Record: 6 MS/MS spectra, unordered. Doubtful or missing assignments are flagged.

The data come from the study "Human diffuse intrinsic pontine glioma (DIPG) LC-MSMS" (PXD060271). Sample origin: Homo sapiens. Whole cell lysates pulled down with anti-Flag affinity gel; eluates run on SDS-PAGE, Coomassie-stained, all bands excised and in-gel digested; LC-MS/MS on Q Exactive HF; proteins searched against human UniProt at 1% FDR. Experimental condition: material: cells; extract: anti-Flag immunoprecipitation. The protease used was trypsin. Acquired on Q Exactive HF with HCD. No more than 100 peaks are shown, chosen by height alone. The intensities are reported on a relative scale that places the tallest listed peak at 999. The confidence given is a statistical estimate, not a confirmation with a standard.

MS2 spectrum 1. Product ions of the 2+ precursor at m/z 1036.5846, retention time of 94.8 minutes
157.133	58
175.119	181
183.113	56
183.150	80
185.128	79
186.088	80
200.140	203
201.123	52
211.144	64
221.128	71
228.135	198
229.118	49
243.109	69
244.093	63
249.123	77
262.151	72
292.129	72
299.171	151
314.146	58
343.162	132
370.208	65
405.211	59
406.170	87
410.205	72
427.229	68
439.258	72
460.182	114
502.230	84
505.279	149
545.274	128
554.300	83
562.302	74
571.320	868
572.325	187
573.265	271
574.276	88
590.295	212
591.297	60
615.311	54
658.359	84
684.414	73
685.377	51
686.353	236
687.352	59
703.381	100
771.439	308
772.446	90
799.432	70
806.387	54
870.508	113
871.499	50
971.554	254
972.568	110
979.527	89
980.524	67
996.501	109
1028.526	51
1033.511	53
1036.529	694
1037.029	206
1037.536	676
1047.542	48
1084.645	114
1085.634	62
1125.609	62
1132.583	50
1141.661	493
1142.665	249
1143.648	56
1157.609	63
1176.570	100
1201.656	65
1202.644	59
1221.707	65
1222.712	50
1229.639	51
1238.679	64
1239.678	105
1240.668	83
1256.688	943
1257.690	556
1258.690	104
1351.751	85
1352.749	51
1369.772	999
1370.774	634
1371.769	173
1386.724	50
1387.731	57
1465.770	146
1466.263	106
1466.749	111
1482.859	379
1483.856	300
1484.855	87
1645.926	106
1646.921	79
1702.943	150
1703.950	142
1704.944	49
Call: ALNAGYILN(+0.98)GLTVSIPGLER (strong)
Mods: deamidation on N9; Theoretical neutral mass: 2071.1314 Da; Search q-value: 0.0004; Species: Homo sapiens
Annotated peaks:
a2 157.133
y1 175.119
internal TV-H2O 183.113
internal IP-CO 183.150
b2 185.128
internal NA 186.088
internal LN-CO 200.140
internal TV 201.123
internal IP 211.144
internal LN 228.135
internal LN(+0.98) 229.118
internal NAG 243.109
internal AGY 292.129
b3 299.171
b4 370.208
internal AGYI 405.211
internal NAGY 406.170
b5-NH3 410.205
b5 427.229
y5-NH3 554.300
a6 562.302
y5 571.320
y5 13C 572.325
b6-NH3 573.265
b6 590.295
b6 13C 591.297
y6 684.414
b7-NH3 686.353
b7-NH3 13C 687.352
b7 703.381
y7 771.439
y7 13C 772.446
b8-NH3 799.432
y8 870.508
y9 971.554
y10 1084.645
y11 1141.661
y11 13C 1142.665
b12 1202.644
y12-H2O 1238.679
y12 1256.688
y12 13C 1257.690
y12 13C2 1258.690
y13-H2O 1351.751
y13-H2O 13C 1352.749
y13 1369.772
y13 13C 1370.774
y13 13C2 1371.769
y14 1482.859
y14 13C 1483.856
y14 13C2 1484.855
y15 1645.926
y15 13C 1646.921
y16 1702.943
y16 13C 1703.950
y16 13C2 1704.944

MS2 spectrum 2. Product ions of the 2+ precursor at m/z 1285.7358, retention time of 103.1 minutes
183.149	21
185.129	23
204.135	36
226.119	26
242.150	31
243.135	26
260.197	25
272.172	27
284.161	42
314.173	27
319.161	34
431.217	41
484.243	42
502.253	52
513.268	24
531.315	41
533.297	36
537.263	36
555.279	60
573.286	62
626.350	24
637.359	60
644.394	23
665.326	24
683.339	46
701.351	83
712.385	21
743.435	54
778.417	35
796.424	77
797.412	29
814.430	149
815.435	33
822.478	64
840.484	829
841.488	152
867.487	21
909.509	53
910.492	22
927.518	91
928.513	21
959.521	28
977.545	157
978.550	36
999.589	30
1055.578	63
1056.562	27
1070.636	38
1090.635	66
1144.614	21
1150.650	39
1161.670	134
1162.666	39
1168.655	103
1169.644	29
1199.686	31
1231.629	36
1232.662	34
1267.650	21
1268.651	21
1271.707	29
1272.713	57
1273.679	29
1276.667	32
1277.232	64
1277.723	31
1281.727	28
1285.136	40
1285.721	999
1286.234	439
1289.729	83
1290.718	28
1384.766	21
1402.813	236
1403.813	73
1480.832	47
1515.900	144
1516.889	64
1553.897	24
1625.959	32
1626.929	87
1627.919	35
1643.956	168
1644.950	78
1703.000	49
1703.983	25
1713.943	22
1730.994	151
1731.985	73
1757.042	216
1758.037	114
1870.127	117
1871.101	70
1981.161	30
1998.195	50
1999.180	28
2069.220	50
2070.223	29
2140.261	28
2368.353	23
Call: STIEAAQLLQILQALHPPLTIDGK (very strong)
Mods: none; Theoretical neutral mass: 2569.4479 Da; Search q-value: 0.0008; Species: Homo sapiens; Specificity: one end was not made by the enzyme
Annotated peaks:
internal AL 185.129
y2 204.135
internal QL 242.150
internal IE 243.135
b3-H2O 284.161
internal IEA 314.173
y3 319.161
b4 431.217
b5-H2O 484.243
b5 502.253
y5 533.297
b6-H2O 555.279
b6 573.286
internal PPLTID 637.359
b7-H2O 683.339
b7 701.351
y7 743.435
b8-H2O 796.424
b8-NH3 797.412
b8 814.430
b8 13C 815.435
y15^2 822.478
y8 840.484
y8 13C 841.488
b9-H2O 909.509
b9-NH3 910.492
b9 927.518
y9-H2O 959.521
y9 977.545
y9 13C 978.550
y18^2 999.589
b10 1055.578
y20^2 1070.636
y10 1090.635
b11-H2O 1150.650
y11 1161.670
y11 13C 1162.666
b11 1168.655
y12-H2O 1271.707
y12-NH3 1272.713
prec-NH3^2 1277.232
prec-NH3^2 13C 1277.723
b12 1281.727
y12 1289.729
y13 1402.813
y13 13C 1403.813
b14 1480.832
y14 1515.900
y15-H2O 1625.959
y15-NH3 1626.929
y15-NH3 13C 1627.919
y15 1643.956
y15 13C 1644.950
a16 1703.000
b16-NH3 1713.943
b16 1730.994
b16 13C 1731.985
y16 1757.042
y16 13C 1758.037
y17 1870.127
y18-NH3 1981.161
y18 1998.195
y19 2069.220
y19 13C 2070.223
y20 2140.261

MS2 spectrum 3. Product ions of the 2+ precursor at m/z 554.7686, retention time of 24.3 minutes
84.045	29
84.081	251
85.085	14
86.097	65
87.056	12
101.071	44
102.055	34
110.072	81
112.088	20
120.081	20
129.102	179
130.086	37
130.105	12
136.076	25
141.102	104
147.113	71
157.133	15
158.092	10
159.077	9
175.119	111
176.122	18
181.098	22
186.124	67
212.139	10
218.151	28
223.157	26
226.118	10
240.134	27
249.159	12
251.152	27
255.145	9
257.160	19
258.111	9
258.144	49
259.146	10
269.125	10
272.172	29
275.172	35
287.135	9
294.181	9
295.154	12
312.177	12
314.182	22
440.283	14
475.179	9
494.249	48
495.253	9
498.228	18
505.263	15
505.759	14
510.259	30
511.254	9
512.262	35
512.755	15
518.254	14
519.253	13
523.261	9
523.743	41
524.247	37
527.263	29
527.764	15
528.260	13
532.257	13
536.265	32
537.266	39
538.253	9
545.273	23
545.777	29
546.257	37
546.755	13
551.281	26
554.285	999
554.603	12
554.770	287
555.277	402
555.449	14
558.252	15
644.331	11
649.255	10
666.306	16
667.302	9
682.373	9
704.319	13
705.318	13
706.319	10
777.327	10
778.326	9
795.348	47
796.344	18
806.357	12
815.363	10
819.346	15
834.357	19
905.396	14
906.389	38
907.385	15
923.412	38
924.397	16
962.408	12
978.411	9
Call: (+57.02)-KQEDFEQK (weak) / K(+57.02)QEDFEQK (very weak)
The site of the modification is ambiguous.
Species: Homo sapiens
Annotated peaks for the leading candidate:
immonium E-H2O 84.045
immonium K-NH3 84.081
immonium K-NH3 13C 85.085
immonium Q 101.071
immonium E 102.055
immonium F 120.081
y1-H2O 129.102
y1-NH3 130.086
y1-H2O 13C 130.105
y1 147.113
b1 186.124
y2-H2O 257.160
y2-NH3 258.144
y2-NH3 13C 259.146
y2 275.172
b2 314.182
prec-NH3^2 546.257
prec-NH3^2 13C 546.755
y4 551.281
prec^2 554.770
b4 558.252
y5 666.306
y6 795.348
y6 13C 796.344
b6 834.357
y7-H2O 905.396
y7-NH3 906.389
y7-NH3 13C 907.385
y7 923.412

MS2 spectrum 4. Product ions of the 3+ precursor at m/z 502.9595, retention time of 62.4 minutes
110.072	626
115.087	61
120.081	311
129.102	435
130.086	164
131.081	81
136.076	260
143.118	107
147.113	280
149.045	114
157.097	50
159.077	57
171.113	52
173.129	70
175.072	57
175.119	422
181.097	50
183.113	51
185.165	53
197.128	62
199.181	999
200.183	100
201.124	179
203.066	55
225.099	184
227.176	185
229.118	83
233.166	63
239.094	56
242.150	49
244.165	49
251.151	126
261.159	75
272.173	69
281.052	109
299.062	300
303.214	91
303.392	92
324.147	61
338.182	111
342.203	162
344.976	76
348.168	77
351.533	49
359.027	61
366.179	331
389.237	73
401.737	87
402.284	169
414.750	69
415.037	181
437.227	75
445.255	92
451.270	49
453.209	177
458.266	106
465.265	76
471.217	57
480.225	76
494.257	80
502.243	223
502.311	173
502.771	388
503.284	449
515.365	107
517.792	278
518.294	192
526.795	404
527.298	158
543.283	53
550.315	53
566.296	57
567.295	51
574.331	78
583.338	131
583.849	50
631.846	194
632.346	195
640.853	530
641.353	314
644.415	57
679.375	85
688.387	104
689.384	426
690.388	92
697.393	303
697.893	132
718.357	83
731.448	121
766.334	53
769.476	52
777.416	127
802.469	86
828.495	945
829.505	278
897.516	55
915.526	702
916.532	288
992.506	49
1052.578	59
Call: LDILELLEKRVK with a calcium ion in place of two protons (+37.947 Da); the site is not settled (moderate) / LLDIVARSLYSEK (very weak)
More than one peptide fits the precursor and some of the fragments.
Annotated peaks for the leading candidate:
y1-H2O 129.102
y1-NH3 130.086
y1 147.113
a2 201.124
b2 229.118
b3 342.203
y3 402.284
y11^3 465.265
y8-H2O^2 517.792
y8-H2O^2 13C 518.294
y8^2 526.795
y8^2 13C 527.298
y9-H2O^2 574.331
y9^2 583.338
y11-H2O^2 688.387
y11^2 697.393
y11^2 13C 697.893
y8 1052.578

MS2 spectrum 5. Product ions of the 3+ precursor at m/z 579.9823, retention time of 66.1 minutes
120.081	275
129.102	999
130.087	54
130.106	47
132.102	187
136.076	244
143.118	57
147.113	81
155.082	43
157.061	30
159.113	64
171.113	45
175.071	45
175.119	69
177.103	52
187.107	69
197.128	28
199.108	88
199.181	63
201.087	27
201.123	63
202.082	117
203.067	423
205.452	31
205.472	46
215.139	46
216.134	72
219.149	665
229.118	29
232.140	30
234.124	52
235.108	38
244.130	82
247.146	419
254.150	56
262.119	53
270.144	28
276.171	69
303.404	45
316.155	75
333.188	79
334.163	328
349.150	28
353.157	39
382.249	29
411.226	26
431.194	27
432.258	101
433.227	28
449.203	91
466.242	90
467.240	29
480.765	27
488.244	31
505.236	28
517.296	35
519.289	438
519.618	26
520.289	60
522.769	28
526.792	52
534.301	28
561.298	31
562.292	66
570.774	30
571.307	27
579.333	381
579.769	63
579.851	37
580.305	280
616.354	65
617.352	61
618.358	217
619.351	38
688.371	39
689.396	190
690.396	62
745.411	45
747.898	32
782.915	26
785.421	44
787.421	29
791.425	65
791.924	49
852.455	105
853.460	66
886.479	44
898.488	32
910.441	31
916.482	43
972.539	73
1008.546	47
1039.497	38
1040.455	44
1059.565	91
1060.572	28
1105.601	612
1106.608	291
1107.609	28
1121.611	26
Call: (+57.02)-VSNFKPGVYAVSVTGR (strong)
Mods: carbamidomethylation on the N-terminus; Theoretical neutral mass: 1736.9210 Da; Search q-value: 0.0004; Species: Homo sapiens
Annotated peaks:
immonium F 120.081
a1 129.102
a1 13C 130.106
immonium Y 136.076
internal AV-CO 143.118
internal PG 155.082
internal VS-CO 159.113
internal AV 171.113
y1 175.119
internal VS 187.107
internal VT 201.123
internal SN 202.082
a2 216.134
y2 232.140
internal NF-CO 234.124
internal YA 235.108
b2 244.130
internal PGV 254.150
internal NF 262.119
internal FK 276.171
y3 333.188
internal SNF 349.150
y4 432.258
b4 505.236
y5 519.289
y5 13C 520.289
y6 618.358
y7 689.396
y7 13C 690.396
y15-NH3^2 782.915
y15^2 791.425
y15^2 13C 791.924
y8 852.455
y8 13C 853.460
b8 886.479
y10 1008.546
y11 1105.601
y11 13C 1106.608
y11 13C2 1107.609

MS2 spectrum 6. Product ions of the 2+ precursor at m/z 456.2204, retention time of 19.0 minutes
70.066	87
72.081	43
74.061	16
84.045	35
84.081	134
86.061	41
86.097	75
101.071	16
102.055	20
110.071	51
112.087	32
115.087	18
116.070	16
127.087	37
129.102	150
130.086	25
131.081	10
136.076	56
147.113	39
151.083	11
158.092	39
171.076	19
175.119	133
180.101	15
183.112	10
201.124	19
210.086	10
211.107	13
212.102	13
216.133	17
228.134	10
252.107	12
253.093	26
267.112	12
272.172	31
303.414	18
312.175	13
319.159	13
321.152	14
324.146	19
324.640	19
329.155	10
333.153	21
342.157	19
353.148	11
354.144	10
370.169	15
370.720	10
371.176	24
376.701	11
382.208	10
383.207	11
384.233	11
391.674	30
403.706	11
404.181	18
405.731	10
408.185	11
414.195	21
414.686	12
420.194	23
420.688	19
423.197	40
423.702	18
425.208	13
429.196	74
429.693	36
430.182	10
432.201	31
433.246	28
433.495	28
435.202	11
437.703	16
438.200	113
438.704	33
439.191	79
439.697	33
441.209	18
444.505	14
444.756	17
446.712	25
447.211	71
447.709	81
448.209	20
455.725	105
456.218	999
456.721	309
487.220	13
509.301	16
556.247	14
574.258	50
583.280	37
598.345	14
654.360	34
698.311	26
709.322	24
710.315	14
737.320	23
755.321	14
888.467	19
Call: (+57.02)-RDSASYR (very weak) / RD(+57.02)SASYR (very weak)
The site of the modification is ambiguous.
Annotated peaks for the leading candidate:
immonium R-NH3 112.087
immonium Y 136.076
y1-NH3 158.092
y1 175.119
y2-NH3 321.152
b2 329.155
y3-NH3 408.185
y3 425.208
prec-H2O^2 447.211
prec-NH3^2 447.709
prec-NH3^2 13C 448.209
prec^2 456.218
prec^2 13C 456.721
b4 487.220
b5-H2O 556.247
b5 574.258
y5 583.280
y6 698.311
a6 709.322
b6 737.320